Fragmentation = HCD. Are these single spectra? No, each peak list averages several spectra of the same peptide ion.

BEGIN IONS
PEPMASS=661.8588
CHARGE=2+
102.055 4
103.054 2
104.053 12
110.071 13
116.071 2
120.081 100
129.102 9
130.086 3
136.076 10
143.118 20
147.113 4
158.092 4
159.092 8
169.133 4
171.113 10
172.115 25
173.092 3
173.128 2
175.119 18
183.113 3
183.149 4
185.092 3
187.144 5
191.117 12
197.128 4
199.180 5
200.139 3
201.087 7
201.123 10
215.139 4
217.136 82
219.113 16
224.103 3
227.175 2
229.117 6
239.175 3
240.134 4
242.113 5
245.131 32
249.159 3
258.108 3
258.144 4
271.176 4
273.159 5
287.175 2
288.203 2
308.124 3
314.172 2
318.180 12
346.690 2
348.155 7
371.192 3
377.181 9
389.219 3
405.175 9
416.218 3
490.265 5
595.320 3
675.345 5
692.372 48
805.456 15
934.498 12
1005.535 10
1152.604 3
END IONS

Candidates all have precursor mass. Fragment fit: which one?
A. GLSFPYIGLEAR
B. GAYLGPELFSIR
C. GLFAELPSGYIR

The answer is C. Totals of matched b and y ions: 4 for A, 2 for B and 12 for C.

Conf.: secure, 99%
Explained peaks: 175.12 (y1 +R) | 288.20 (y2 +I) | 595.32 (y5 +SGY) | 692.37 (y6 +P) | 346.69 (y6^2+) | 805.46 (y7 +L) | 934.50 (y8 +E) | 1005.54 (y9 +A) | 1152.60 (y10 +F) | 171.11 (b2 +GL) | 318.18 (b3 +F) | 389.22 (b4 +A) | 158.09 (y1-NH3) | 271.18 (y2-NH3) | 675.35 (y6-NH3) | 143.12 (a2) | 173.09 (internal-AE-CO) | 185.09 (internal-PS) | 191.12 (internal-FA-CO) | 201.09 (internal-AE) | 219.11 (internal-FA) | 224.10 (internal-PSG-H2O) | 242.11 (internal-PSG) | 308.12 (internal-SGY) | 314.17 (internal-AEL) | 348.16 (internal-FAE) | 405.18 (internal-PSGY) | 102.06 (imm E) | 120.08 (imm F) | 136.08 (imm Y)